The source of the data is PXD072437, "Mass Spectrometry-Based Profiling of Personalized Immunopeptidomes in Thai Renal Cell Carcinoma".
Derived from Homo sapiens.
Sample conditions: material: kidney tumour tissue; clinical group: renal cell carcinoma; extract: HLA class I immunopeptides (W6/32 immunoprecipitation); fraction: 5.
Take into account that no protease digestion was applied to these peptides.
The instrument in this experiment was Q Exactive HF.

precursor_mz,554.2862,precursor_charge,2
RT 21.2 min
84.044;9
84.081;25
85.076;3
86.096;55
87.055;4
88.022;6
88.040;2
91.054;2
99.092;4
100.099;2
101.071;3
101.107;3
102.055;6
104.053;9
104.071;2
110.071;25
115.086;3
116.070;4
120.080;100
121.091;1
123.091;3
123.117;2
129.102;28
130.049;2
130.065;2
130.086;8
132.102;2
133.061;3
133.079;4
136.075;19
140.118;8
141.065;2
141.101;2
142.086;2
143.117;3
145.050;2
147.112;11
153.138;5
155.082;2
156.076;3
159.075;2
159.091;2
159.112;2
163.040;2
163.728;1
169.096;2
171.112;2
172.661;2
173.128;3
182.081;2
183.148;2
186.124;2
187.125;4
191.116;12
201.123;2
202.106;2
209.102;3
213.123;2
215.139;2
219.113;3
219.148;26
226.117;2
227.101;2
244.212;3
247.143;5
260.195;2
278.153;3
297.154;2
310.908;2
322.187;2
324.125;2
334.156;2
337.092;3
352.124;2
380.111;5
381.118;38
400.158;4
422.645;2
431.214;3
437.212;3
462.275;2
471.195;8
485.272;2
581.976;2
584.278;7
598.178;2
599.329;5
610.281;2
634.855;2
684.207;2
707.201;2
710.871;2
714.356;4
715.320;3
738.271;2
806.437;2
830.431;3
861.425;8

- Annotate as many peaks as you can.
  147.112 (y(1)), 278.153 (y(2)), 462.275 (y(4)), 599.329 (y(5)), 714.356 (y(6)), 861.425 (y(7)), 431.214 (y(7)++), 247.143 (b(2)), 129.102 (y(1)-H2O), 130.086 (y(1)-NH3), 219.148 (a(2)), 209.102 (internal-HA), 322.187 (internal-HAL), 400.158 (internal-FDH), 437.212 (internal-DHAL), 471.195 (internal-FDHA), 84.081 (immonium K-NH3), 86.096 (immonium L/I), 88.040 (immonium D), 101.107 (immonium K), 104.053 (immonium M), 110.071 (immonium H), 120.080 (immonium F)

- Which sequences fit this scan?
  FVFDHALMK
Chance of being right: 0.99

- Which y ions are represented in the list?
  y1, y2, y4, y5, y6 and y7.